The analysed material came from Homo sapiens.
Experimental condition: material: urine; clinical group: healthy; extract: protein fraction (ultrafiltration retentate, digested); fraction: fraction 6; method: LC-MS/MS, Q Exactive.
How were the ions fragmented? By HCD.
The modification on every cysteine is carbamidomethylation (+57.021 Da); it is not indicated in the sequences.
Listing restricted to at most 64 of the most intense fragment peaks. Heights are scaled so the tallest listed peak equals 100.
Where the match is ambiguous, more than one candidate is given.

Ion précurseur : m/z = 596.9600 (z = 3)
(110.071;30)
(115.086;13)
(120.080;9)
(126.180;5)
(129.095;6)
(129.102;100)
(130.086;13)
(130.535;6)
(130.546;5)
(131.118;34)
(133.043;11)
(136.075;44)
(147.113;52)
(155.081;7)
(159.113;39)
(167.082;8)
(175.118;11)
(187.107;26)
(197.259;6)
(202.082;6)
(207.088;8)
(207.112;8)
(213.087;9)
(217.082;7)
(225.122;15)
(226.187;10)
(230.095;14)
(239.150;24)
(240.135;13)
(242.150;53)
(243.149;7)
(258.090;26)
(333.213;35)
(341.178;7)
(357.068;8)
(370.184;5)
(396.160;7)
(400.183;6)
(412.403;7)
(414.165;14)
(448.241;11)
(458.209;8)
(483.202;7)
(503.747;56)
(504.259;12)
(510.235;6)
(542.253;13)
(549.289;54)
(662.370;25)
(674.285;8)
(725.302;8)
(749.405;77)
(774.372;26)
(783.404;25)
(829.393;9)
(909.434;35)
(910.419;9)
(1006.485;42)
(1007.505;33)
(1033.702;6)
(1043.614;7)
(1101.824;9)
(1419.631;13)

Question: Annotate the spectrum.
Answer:
m/z 147.113: y1
m/z 333.213: y3
m/z 448.241: y4
m/z 549.289: y5
m/z 662.370: y6
m/z 749.405: y7
m/z 909.434: y8
m/z 1006.485: y9
m/z 503.747: y9^2
m/z 1419.631: y13
m/z 774.372: y14^2
m/z 242.150: b2
m/z 783.404: b7
m/z 129.102: y1-18
m/z 130.086: y1-17
m/z 829.393: y15-18^2
m/z 225.122: b2-17
m/z 159.113: internal SV-28
m/z 187.107: internal SV
m/z 202.082: internal NS
m/z 213.087: internal PD
m/z 217.082: internal TD
m/z 230.095: internal PC-28
m/z 258.090: internal PC
m/z 414.165: internal PDNS
m/z 458.209: internal PCSI
m/z 674.285: internal PCSITD
m/z 133.043: imm C(cam)

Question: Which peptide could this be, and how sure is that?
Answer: IQKPDNSPCSITDSVK [high]

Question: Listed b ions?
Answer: b2 and b7.

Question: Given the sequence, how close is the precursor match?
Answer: m/z (calc) = 596.9647; error = -7.9 ppm.

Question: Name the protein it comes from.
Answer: Target of Nesh-SH3 (ABI3BP, Q7Z7G0), residues 799 to 814.

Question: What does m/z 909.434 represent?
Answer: m/z 909.434: y8, the last 8 residues (CSITDSVK), charge 1+.